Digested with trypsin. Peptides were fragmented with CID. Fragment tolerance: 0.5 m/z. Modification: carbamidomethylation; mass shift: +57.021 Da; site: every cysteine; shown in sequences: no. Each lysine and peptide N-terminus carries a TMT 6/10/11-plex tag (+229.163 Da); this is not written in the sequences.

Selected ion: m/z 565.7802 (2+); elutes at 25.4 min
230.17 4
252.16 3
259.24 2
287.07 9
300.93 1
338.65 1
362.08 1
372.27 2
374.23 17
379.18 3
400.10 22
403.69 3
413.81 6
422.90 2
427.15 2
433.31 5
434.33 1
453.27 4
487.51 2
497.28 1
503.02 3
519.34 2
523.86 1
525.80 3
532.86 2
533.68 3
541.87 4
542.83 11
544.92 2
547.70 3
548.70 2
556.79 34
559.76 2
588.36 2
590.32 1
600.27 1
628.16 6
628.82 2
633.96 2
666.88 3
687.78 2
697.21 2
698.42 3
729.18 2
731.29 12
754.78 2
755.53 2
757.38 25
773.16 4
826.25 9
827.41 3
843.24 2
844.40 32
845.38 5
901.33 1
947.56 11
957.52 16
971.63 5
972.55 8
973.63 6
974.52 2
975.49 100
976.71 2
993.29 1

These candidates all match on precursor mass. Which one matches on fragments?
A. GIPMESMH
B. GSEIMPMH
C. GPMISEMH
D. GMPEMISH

Option A: GIPMESMH. Ion types: b and y; matched: 13 for A, 9 for B, 8 for C and 5 for D.

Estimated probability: 99%
Peak annotations:
252.16: y4^2
287.07: y2 or b1
372.27: a2
374.23: y3
400.10: b2
556.79: parent-H2O^2
731.29: y6
757.38: b5
826.25: y7-H2O or b6-H2O
844.40: y7 or b6
957.52: b7-H2O
975.49: b7